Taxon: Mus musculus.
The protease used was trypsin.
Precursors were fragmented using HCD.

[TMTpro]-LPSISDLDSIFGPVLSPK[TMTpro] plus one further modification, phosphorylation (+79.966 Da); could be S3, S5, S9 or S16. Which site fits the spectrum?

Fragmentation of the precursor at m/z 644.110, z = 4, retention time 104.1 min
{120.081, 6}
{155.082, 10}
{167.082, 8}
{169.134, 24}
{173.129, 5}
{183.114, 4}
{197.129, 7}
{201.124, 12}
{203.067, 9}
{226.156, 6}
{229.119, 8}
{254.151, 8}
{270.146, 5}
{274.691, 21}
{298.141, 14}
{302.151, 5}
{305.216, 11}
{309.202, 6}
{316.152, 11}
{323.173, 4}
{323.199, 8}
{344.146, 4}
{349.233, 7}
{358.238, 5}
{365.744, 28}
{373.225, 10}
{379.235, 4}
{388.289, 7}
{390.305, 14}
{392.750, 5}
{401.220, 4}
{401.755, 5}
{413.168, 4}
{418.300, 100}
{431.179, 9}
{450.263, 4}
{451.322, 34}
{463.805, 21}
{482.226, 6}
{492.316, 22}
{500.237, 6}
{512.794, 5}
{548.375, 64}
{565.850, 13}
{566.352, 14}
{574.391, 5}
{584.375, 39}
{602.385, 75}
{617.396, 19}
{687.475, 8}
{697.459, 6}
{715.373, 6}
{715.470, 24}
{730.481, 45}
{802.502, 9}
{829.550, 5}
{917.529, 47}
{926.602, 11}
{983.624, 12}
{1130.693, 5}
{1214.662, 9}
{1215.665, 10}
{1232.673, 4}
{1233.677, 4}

Take y6^2+ at 512.794, y3 at 715.373 and b9 at 1232.673: this evidence fits S16 and not S9. Placement on S16 fits y3 at 715.373, b5 at 802.502 and b6 at 917.529; placement on S5 does not. The modification must be on S16, not on S3, to fit b3 at 602.385, b4 at 715.470 and b6 at 917.529. site: S16 | peptide: [TMTpro]-LPSISDLDSIFGPVLS[Phospho]PK[TMTpro].

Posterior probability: 99%
Peak identities: 418.300 b1, 602.385 b3, 548.375 y2, 917.529 b6, 730.481 y4-H3PO4, 584.375 b3-H2O, 451.322 y1, 365.744 y4-H3PO4^2+, 715.470 b4, 169.134 internal PV-CO, 492.316 y7-H3PO4^2+, 274.691 y2^2+, 463.805 y6-H3PO4^2+, 617.396 y3-H3PO4, 566.352 y8-H3PO4^2+ isotope, 390.305 a1, 298.141 internal ISD-H2O, 565.850 y8-H3PO4^2+, 983.624 y7-H3PO4, 201.124 internal SI, 305.216 whole tag, 926.602 y6-H3PO4, 316.152 internal ISD, 155.082 internal GP, 1215.665 b9-H2O isotope, 1214.662 b9-H2O, 203.067 internal SD, 431.179 internal SDLD, 802.502 b5, 229.119 internal DL, 254.151 internal GPV, 687.475 a4, 197.129 internal PV, 697.459 b4-H2O, 500.237 internal PSISD, 120.081 Imm-F, 309.202 y3-H3PO4^2+, 715.373 y3, 302.151 internal FGP, 173.129 internal SI-CO, 829.550 y5-H3PO4, 512.794 y6^2+, 1130.693 y8-H3PO4, 574.391 a3, 401.220 internal FGPV, 1233.677 b9 isotope, 344.146 internal DLD, 183.114 internal SI-H2O, 1232.673 b9